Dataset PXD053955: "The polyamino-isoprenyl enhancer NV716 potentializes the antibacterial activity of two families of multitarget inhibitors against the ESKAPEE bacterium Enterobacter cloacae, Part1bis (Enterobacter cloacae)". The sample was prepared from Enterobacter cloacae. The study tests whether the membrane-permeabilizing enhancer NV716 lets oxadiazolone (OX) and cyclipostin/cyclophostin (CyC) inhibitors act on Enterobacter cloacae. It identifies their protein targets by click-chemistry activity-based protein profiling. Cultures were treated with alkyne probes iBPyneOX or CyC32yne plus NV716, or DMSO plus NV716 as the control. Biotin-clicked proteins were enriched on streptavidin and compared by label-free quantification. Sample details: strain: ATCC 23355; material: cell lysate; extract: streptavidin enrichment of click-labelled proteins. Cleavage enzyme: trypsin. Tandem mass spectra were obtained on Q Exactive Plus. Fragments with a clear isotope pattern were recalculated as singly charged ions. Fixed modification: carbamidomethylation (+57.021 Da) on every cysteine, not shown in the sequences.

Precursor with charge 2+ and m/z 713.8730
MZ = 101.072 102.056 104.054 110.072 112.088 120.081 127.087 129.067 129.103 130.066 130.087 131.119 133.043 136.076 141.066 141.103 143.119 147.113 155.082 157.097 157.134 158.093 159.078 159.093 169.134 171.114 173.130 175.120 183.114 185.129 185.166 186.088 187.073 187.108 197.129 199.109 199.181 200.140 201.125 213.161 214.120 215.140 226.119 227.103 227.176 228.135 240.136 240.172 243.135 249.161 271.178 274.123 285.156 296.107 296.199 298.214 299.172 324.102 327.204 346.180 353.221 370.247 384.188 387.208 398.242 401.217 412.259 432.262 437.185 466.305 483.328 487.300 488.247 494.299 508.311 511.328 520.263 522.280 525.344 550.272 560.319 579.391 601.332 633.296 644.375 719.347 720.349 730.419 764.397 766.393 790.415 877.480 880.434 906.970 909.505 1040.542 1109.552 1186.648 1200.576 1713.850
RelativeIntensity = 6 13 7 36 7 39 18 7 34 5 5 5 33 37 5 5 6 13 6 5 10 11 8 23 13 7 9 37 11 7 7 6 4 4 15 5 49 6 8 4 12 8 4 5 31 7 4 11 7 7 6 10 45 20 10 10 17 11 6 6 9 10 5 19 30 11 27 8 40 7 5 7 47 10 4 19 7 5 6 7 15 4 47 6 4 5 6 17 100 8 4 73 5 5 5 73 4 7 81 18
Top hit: ILCYLYLSPER
Reliability: 99%
Modified residues: only the fixed ones
Formula: C66H103N15O18S
Precursor error: -0.8 ppm
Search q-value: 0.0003
Source protein: Chromosome partition protein MukE (mukE, A0A157G8E4)
Organism: Enterobacter cloacae
Residues the ladder does not order: P9-E10
Fragment annotation: 175.12: y1 +R; 401.22: y3 +PE; 488.25: y4 +S; 601.33: y5 +L; 764.40: y6 +Y; 877.48: y7 +L; 1040.54: y8 +Y; 1200.58: y9 +C; 227.18: b2 +IL; 387.21: b3 +C; 550.27: b4 +Y; 158.09: y1-NH3; 384.19: y3-NH3; 199.18: a2; 522.28: a4; 173.13: internal LS-CO; 183.11: internal LS-H2O; 199.11: internal PE-CO; 201.13: internal LS; 227.10: internal PE; 274.12: internal LC; 296.11: internal CY-CO; 324.10: internal CY; 437.19: internal LCY; 102.06: E immonium; 112.09: R-NH3 immonium; 133.04: C(cam) immonium; 136.08: Y immonium